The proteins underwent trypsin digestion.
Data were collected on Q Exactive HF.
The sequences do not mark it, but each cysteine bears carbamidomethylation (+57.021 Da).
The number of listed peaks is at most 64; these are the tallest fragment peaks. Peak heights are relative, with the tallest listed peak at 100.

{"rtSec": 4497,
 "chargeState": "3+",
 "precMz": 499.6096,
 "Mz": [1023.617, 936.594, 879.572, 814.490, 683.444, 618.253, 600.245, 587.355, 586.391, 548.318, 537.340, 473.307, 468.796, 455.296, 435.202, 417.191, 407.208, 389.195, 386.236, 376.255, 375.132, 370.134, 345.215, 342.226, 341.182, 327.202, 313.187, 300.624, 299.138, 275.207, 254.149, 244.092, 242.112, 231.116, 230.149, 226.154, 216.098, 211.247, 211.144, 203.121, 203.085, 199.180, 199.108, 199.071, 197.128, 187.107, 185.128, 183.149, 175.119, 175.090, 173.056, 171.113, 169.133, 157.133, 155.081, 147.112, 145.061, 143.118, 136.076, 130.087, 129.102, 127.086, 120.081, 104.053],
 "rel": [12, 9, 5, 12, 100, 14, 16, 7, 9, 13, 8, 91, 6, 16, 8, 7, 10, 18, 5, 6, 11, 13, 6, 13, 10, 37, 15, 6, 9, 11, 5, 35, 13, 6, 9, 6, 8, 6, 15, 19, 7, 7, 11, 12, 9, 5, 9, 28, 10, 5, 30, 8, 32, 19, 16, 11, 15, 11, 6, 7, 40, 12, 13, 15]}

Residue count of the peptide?
Residues: 15.

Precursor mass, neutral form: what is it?
1495.807 Da, which is the difference m/z − 1.00728 multiplied by 3.

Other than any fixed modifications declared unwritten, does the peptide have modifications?
Yes, namely deamidation on N1.

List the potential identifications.
N[+0.9840]GAMVSGPVPLPTKK
Conf.: very strong

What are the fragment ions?
104.05 = immonium M, 127.09 = internal GP-28, 129.10 = y1-18, 130.09 = y1-17, 145.06 = a2, 147.11 = y1, 155.08 = internal GP, 169.13 = internal PV-28, 171.11 = internal PT-28, 173.06 = b2, 175.09 = internal AM-28, 183.15 = internal PL-28, 187.11 = internal VS, 197.13 = internal PV, 199.11 = internal PT, 203.09 = internal AM, 203.12 = internal MV-28, 211.14 = internal PL, 216.10 = a3, 230.15 = internal TK, 231.12 = internal MV, 242.11 = internal SGP, 244.09 = b3, 254.15 = internal GPV, 275.21 = y2, 327.20 = internal PTK, 341.18 = internal VSGP, 342.23 = y6^2, 375.13 = b4, 376.26 = y3, 455.30 = y4-18, 468.80 = y9^2, 473.31 = y4, 537.34 = internal PLPTK, 586.39 = y5, 600.25 = b7-18, 618.25 = b7, 683.44 = y6, 879.57 = y8, 936.59 = y9, 1023.62 = y10

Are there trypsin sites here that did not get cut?
The enzyme failed to cut after K14, giving a count of 1.